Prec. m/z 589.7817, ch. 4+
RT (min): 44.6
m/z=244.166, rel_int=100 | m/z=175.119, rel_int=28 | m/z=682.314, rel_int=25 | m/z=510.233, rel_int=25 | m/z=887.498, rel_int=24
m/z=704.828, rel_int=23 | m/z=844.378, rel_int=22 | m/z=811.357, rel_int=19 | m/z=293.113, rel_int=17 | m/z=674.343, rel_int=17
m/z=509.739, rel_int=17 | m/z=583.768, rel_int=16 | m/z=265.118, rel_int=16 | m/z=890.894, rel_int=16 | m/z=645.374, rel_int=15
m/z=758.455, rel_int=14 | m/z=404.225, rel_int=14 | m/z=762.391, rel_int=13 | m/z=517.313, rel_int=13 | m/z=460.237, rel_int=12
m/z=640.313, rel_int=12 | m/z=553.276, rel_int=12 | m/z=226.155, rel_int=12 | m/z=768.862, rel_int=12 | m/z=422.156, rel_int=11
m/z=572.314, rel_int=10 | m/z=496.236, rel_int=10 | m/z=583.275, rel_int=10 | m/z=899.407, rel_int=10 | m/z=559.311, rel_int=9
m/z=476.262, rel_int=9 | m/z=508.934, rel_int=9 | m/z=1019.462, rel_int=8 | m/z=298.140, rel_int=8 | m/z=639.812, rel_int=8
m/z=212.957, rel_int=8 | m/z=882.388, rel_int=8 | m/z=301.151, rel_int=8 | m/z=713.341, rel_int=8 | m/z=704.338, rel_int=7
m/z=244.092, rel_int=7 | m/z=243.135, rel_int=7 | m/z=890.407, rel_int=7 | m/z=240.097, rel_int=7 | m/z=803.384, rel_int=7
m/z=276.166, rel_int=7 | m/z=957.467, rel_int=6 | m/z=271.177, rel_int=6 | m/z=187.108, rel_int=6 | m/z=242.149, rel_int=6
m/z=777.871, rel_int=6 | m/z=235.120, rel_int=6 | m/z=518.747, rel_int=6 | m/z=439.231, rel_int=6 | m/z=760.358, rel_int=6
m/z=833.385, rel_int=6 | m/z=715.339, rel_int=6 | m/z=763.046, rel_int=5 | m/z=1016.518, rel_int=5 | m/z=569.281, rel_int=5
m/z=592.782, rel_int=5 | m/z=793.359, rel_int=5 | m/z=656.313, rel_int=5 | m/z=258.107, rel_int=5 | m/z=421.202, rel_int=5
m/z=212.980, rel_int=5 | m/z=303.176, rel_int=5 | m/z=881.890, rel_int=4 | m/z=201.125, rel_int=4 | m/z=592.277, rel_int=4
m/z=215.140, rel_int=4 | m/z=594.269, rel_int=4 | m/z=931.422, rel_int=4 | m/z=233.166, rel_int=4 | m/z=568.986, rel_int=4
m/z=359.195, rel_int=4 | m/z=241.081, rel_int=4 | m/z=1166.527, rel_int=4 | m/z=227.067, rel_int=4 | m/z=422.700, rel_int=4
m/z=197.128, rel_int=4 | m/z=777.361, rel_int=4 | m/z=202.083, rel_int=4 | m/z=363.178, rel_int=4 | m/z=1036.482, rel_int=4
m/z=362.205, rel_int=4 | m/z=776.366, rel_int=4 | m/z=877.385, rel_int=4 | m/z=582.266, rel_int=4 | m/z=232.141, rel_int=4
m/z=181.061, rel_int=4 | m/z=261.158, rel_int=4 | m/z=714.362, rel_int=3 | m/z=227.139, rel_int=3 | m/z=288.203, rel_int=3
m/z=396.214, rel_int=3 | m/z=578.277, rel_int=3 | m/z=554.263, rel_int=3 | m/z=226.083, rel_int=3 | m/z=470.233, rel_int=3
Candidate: QDVSSRPEHFIEQEDVTDPK
ID confidence: 99%
Calculated mass: 2355.0979 Da; Cleavages seen: 11 of 19; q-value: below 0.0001; Protein's organism: Bos taurus; Neutral mass: 2355.098 Da; Order not shown by the fragments: Q1-D2, V3-E8, I11-E12, P19-K20
Interpreted peaks: 187.108 -> VS internal | 201.125 -> VT internal | 215.140 -> IE-CO internal | 226.083 -> b2-H2O | 226.155 -> y2-H2O | 227.067 -> b2-NH3 | 227.139 -> y2-NH3 | 233.166 -> FI-CO internal | 240.097 -> EQ-H2O internal | 243.135 -> IE internal | 244.092 -> b2 | 244.166 -> y2 | 258.107 -> EQ internal | 261.158 -> FI internal | 359.195 -> y3 | 460.237 -> y4 | 470.233 -> SRPE internal | 509.739 -> b9-H2O(2+) | 510.233 -> b9-NH3(2+) | 518.747 -> b9(2+) | 559.311 -> y5 | 578.277 -> y10-H2O(2+) | 583.275 -> b10-H2O(2+) | 583.768 -> b10-NH3(2+) | 592.277 -> b10(2+) | 592.782 -> b10(2+) 13C | 639.812 -> b11-H2O(2+) | 640.313 -> b11-NH3(2+) | 656.313 -> b6-NH3 | 674.343 -> y6 | 704.338 -> b12-H2O(2+) | 704.828 -> b12-NH3(2+) | 713.341 -> b12(2+) | 768.862 -> b13-NH3(2+) | 777.361 -> b13(2+) | 803.384 -> y7 | 833.385 -> b14-NH3(2+) | 882.388 -> b8-NH3 | 890.407 -> b15-H2O(2+) | 890.894 -> b15-NH3(2+) | 899.407 -> b8 | 931.422 -> y8 | 1019.462 -> b9-NH3 | 1036.482 -> b9 | 1166.527 -> b10-NH3
Probably co-isolated: VVHSYEELEENYTR (3+), giving 175.119 -> y1 | 276.166 -> y2 | 439.231 -> y3 | 553.276 -> y4 | 682.314 -> y5 | 715.339 -> b6 | 811.357 -> y6 | 844.378 -> b7 | 957.467 -> b8

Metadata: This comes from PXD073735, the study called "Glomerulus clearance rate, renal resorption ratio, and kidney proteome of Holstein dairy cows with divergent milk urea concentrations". Sample source (organism): Bos taurus. Experimental condition: strain: German Holstein; material: kidney cortex and medulla; medium: total mixed ration, 15% crude protein. The peptides come from proteins digested with trypsin. The peptides were measured on Q Exactive HF.